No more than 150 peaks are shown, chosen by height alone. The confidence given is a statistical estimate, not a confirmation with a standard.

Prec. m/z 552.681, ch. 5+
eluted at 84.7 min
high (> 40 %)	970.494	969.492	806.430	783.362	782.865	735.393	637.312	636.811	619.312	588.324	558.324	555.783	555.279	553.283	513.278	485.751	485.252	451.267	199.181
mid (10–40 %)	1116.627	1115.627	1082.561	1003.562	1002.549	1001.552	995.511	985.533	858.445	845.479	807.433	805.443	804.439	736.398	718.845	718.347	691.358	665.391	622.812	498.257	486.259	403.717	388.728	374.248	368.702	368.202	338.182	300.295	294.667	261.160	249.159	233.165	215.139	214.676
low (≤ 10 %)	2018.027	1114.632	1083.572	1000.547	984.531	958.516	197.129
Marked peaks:
294.667 y4^2+
338.182 y2
368.202 y5^2+
368.702 y5^2+ isotope
403.717 y6^2+
451.267 y3
485.252 y7^2+
485.751 y7^2+ isotope
498.257 b9^2+
513.278 b5
555.279 b10^2+
555.783 b10^2+ isotope
588.324 y4
636.811 b11^2+
637.312 b11^2+ isotope
718.347 b12^2+
718.845 b12^2+ isotope
735.393 y5
736.398 y5 isotope
782.865 b13^2+
783.362 b13^2+ isotope
806.430 y6
807.433 y6 isotope
858.445 b8
969.492 y7
970.494 y7 isotope
995.511 b9
1082.561 y8
1083.572 y8 isotope
Proposed peptide: ARAVDLMTHNYYELLYAFHIYR [0.99]
Formula: C129H187N33O33S
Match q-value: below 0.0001
Taxon: Mus musculus
Observed mass: 2758.369 Da
Stretches of unproven order: A1-D5, L6-T8, Y21-R22

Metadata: Taxon: Mus musculus. The study asks how the Xist-binding protein SPEN mediates gene silencing during X-chromosome loss of activity in mouse embryos and embryonic stem cells. Proteomics after GFP-trap pull-down from nuclear extracts was used to identify protein partners of SPEN's SPOC domain. Conditions of this sample: material: nuclear extract; extract: GFP-trap immunoprecipitate. The peptides result from digestion with trypsin. Measured on Q Exactive HF-X (HCD).